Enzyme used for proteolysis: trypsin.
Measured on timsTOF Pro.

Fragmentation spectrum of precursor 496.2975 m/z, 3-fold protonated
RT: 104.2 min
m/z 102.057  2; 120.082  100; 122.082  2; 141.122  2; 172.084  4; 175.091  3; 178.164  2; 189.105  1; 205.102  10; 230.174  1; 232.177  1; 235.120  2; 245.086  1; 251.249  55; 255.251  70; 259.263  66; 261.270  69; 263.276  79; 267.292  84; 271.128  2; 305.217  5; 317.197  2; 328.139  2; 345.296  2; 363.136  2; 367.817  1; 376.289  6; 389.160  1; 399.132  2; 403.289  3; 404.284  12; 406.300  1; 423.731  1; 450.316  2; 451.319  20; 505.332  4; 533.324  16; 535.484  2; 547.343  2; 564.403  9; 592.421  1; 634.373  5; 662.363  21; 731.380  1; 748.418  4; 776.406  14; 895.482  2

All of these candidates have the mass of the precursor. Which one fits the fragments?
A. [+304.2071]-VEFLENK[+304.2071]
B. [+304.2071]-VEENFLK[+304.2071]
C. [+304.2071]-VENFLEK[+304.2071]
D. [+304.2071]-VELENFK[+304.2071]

Choice B, [+304.2071]-VEENFLK[+304.2071].

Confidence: secure
Labelled peaks: 120.082 is imm. F | 376.289 is a1 | 404.284 is b1 | 451.319 is y1 | 505.332 is a2 | 533.324 is b2 | 564.403 is y2 | 634.373 is a3 | 662.363 is b3 | 748.418 is a4 | 776.406 is b4